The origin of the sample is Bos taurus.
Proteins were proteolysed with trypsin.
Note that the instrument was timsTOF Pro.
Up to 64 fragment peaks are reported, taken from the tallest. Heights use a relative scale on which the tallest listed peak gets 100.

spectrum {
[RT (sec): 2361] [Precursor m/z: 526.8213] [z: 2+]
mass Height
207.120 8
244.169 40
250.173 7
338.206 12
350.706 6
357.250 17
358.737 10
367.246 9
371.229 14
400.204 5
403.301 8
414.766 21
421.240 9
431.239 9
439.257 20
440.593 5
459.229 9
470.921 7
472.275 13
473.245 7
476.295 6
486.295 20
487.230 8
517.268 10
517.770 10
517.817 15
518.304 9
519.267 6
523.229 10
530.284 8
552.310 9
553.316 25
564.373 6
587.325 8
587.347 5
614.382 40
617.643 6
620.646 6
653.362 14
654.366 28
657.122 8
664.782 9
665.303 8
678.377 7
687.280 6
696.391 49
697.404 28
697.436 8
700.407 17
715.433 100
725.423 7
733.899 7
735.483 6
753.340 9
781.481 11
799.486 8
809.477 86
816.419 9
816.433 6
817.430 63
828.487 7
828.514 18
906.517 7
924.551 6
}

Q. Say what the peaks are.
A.
mz,ion
715.433,y6
809.477,b7
696.391,b6
614.382,y5
244.169,y2
414.766,y7^2+
439.257,b4
486.295,y4
828.514,y7
357.250,y3
517.817,precursor-18^2+
371.229,internal KEL
472.275,internal ITKE
338.206,b3
781.481,a7
518.304,precursor-17^2+
421.240,b4-18
697.436,y6-18
678.377,b6-18
906.517,b8

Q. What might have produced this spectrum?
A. (-17.03)-QLITKELPK
P(correct): 99%